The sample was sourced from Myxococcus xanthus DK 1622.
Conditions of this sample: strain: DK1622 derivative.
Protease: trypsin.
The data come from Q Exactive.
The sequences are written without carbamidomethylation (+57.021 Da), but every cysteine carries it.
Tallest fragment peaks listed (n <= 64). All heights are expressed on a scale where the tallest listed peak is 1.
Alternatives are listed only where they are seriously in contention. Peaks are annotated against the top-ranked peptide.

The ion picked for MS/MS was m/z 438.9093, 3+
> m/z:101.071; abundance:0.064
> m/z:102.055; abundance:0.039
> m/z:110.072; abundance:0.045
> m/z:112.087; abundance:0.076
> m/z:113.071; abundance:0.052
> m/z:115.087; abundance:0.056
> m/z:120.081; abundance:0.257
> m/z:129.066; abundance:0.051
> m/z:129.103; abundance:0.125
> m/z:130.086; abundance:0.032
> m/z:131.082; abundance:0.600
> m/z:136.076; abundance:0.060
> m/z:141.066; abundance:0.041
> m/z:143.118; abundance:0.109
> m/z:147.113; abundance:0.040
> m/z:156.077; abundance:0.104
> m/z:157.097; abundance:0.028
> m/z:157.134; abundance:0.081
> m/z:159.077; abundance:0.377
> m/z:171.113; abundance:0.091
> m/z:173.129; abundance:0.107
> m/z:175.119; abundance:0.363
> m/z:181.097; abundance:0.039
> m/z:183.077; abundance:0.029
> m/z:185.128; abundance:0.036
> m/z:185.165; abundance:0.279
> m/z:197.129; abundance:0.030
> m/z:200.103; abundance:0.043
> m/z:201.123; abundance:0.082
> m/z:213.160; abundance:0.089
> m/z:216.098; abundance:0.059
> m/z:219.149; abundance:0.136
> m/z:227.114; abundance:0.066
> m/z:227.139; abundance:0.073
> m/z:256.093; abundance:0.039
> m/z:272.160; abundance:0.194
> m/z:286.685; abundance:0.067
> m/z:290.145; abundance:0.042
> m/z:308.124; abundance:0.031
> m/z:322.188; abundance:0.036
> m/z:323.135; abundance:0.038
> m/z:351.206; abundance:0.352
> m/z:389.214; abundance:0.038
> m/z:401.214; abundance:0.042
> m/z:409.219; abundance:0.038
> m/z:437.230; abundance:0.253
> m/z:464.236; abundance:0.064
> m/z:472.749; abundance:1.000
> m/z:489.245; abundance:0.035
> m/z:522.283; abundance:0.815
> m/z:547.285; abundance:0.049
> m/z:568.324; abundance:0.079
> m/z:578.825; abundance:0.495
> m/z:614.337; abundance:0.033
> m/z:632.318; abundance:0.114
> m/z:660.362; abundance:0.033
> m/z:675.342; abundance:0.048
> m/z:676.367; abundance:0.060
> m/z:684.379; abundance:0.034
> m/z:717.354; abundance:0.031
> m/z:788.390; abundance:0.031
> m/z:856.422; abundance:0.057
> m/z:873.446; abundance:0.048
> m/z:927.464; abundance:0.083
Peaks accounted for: 101.071: Q immonium, 102.055: E immonium, 112.087: R-NH3 immonium, 129.066: AG internal, 131.082: a2, 141.066: b2-H2O, 143.118: VA-CO internal, 157.134: AL-CO internal, 159.077: b2, 171.113: VA internal, 175.119: y1, 185.128: AL internal, 185.165: LV-CO internal, 213.160: LV internal, 272.160: b3, 286.685: y4++, 351.206: y5++, 437.230: y7++, 464.236: y8-NH3++, 472.749: y8++, 522.283: y9++, 578.825: y10++, 684.379: y5-NH3, 856.422: y7-NH3, 873.446: y7, 927.464: y8-NH3
Rank 1: SALVAGDEQLRR
Probability: 0.99
PTMs: none
Calculated mass: 1313.7052 Da
Mass error: +0.7 ppm
Matched intensity: 72%
Backbone bonds with an ion: 7 of 11
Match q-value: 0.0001
Protein: Efflux transporter, HAE1 family, outer membrane efflux protein (MXAN_5030, Q1D2D8)
Position in protein: 232-243
Protein's organism: Myxococcus xanthus
Observed mass: 1313.706 Da